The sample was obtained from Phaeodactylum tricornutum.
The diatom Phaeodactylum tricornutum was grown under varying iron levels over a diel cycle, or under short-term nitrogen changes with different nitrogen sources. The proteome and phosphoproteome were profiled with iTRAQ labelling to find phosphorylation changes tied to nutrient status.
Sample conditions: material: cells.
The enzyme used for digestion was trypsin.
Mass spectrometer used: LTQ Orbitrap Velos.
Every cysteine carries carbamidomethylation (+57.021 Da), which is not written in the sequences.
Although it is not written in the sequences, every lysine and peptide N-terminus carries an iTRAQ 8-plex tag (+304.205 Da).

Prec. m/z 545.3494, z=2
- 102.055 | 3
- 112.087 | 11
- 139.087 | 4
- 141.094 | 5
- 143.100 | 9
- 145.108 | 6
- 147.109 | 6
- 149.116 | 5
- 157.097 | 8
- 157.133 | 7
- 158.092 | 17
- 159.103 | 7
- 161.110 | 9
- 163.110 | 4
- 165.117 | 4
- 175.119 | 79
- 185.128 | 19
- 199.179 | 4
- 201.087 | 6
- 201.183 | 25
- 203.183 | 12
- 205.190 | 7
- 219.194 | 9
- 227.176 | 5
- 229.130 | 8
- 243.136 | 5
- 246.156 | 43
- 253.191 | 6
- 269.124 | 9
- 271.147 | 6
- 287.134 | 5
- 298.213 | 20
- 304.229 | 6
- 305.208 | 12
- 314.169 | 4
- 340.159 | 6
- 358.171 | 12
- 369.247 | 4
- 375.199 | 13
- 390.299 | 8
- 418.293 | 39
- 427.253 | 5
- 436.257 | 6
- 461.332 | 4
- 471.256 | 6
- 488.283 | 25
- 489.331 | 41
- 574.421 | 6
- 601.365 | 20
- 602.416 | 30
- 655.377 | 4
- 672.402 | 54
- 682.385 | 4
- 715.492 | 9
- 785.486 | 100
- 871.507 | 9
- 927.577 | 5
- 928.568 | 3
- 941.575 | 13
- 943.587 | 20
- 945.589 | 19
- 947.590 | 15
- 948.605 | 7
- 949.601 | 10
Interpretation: LAILAER
Assignment confidence: fair, 65%
Other candidates: LALLAER [speculative, 30%]
The I/L forms fit the peaks equally well.
Neutral mass: 1088.684 Da
Ion assignments (best match): 175.12 y1, 672.40 y6, 489.33 b2, 418.29 b1, 602.42 b3, 488.28 y4, 601.37 y5, 298.21 AIL internal, 185.13 AI internal, 158.09 y1-17, 375.20 y3, 358.17 y3-17, 112.09 R-17 immonium, 715.49 b4, 390.30 a1, 157.13 AI-28 internal, 574.42 a3, 201.09 AE internal, 471.26 y4-17, 287.13 y2-17, 427.25 ILAE internal, 227.18 IL internal, 461.33 a2, 314.17 LAE internal, 369.25 AILA internal, 655.38 y6-17, 199.18 IL-28 internal, 102.06 E immonium